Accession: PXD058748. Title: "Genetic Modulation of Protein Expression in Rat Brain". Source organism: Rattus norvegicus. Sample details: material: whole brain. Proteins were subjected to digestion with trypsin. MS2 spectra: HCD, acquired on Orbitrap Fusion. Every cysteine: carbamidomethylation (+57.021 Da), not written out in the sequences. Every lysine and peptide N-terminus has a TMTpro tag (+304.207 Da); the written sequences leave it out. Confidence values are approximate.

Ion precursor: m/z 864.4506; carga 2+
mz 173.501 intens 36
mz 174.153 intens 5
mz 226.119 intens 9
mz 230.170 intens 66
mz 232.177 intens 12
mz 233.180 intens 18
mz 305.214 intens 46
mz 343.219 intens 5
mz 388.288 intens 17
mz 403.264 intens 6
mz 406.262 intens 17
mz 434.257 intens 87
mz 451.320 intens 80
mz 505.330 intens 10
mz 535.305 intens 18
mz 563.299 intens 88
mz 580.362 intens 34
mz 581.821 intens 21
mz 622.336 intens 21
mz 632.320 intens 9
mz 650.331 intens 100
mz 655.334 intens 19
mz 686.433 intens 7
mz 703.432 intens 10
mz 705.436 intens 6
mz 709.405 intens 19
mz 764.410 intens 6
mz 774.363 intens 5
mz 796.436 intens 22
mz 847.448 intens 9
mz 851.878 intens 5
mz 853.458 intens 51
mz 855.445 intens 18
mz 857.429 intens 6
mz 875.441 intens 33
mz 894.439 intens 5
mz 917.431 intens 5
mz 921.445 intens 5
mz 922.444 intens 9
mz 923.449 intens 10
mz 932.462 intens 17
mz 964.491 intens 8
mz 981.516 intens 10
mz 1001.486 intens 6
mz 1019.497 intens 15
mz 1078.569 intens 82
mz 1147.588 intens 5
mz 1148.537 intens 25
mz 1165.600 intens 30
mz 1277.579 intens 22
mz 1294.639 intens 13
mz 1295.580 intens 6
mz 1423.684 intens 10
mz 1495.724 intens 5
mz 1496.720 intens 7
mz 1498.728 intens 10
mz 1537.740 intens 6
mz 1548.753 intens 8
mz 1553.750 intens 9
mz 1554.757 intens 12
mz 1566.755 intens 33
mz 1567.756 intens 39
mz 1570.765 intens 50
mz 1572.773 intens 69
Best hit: EESPQGSEEK
Estimated confidence: confident, 99%
Modified residues: only the fixed ones; Chemical formula: C60[13C]14H120N14[15N]4O28; Monoisotopic mass: 1726.8871 Da; Precursor error: -0.2 ppm; Intensity explained: 62%; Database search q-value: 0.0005; Precursor neutral mass: 1726.887 Da; Order not shown by the fragments: none
Identified fragments:
mz 173.501 intens 36 = unknown
mz 174.153 intens 5 = unknown
mz 226.119 intens 9 = int. PQ
mz 230.170 intens 66 = unknown
mz 232.177 intens 12 = unknown
mz 233.180 intens 18 = unknown
mz 305.214 intens 46 = cleaved tag
mz 343.219 intens 5 = unknown
mz 388.288 intens 17 = unknown
mz 403.264 intens 6 = unknown
mz 406.262 intens 17 = a1
mz 434.257 intens 87 = b1
mz 451.320 intens 80 = y1
mz 505.330 intens 10 = unknown
mz 535.305 intens 18 = a2
mz 563.299 intens 88 = b2
mz 580.362 intens 34 = y2
mz 581.821 intens 21 = unknown
mz 622.336 intens 21 = a3
mz 632.320 intens 9 = b3-H2O
mz 650.331 intens 100 = b3
mz 655.334 intens 19 = unknown
mz 686.433 intens 7 = unknown
mz 703.432 intens 10 = unknown
mz 705.436 intens 6 = unknown
mz 709.405 intens 19 = y3
mz 764.410 intens 6 = unknown
mz 774.363 intens 5 = unknown
mz 796.436 intens 22 = y4
mz 847.448 intens 9 = a5
mz 851.878 intens 5 = unknown
mz 853.458 intens 51 = y5
mz 855.445 intens 18 = prec-H2O 2+
mz 857.429 intens 6 = b5-H2O
mz 875.441 intens 33 = b5
mz 894.439 intens 5 = unknown
mz 917.431 intens 5 = unknown
mz 921.445 intens 5 = unknown
mz 922.444 intens 9 = unknown
mz 923.449 intens 10 = unknown
mz 932.462 intens 17 = b6
mz 964.491 intens 8 = y6-NH3
mz 981.516 intens 10 = y6
mz 1001.486 intens 6 = b7-H2O
mz 1019.497 intens 15 = b7
mz 1078.569 intens 82 = y7
mz 1147.588 intens 5 = y8-H2O
mz 1148.537 intens 25 = b8
mz 1165.600 intens 30 = y8
mz 1277.579 intens 22 = b9
mz 1294.639 intens 13 = y9
mz 1295.580 intens 6 = unknown
mz 1423.684 intens 10 = unknown
mz 1495.724 intens 5 = unknown
mz 1496.720 intens 7 = unknown
mz 1498.728 intens 10 = unknown
mz 1537.740 intens 6 = unknown
mz 1548.753 intens 8 = unknown
mz 1553.750 intens 9 = unknown
mz 1554.757 intens 12 = unknown
mz 1566.755 intens 33 = unknown
mz 1567.756 intens 39 = unknown
mz 1570.765 intens 50 = unknown
mz 1572.773 intens 69 = unknown